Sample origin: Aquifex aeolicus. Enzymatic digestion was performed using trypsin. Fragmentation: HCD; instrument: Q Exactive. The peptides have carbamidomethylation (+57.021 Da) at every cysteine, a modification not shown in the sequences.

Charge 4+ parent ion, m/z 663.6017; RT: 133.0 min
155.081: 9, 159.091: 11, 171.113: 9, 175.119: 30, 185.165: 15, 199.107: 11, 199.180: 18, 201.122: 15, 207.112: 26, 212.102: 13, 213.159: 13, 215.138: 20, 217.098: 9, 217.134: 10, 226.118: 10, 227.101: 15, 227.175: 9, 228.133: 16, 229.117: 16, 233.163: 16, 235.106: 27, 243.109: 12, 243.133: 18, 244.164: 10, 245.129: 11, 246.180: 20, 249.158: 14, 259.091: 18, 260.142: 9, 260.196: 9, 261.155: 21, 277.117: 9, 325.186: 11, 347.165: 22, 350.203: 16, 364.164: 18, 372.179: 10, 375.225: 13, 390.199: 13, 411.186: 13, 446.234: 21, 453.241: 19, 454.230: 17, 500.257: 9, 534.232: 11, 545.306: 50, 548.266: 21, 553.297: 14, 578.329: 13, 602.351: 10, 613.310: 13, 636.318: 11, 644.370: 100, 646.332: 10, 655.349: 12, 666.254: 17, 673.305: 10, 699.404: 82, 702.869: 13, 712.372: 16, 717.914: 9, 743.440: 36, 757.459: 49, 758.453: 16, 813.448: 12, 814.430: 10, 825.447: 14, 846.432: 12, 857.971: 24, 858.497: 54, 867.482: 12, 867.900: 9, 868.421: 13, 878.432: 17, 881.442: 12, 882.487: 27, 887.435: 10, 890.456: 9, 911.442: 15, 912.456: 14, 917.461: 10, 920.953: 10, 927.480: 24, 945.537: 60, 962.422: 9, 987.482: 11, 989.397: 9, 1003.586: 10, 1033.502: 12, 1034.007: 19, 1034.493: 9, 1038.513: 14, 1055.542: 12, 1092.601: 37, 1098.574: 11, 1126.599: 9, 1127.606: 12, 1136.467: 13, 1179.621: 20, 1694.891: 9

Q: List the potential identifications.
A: MKPQQVLGPFIEEVQNNPNIEVK 0.99

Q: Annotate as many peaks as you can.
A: 243.133: b4^2+; 246.180: y2; 260.142: b2; 350.203: y6^2+; 375.225: y3; 602.351: y5; 613.310: b5; 699.404: y6; 712.372: b6; 813.448: y7; 882.487: b8; 927.480: y8; 1038.513: y9-NH3; 1055.542: y9; 1126.599: b10; 1127.606: b10 iso1
Probable second peptide in the scan: FSFSTLVVVGDR (2+), giving 175.119: y1; 235.106: b2; 347.165: y3; 446.234: y4; 545.306: y5; 644.370: y6; 757.459: y7; 858.497: y8; 945.537: y9; 1092.601: y10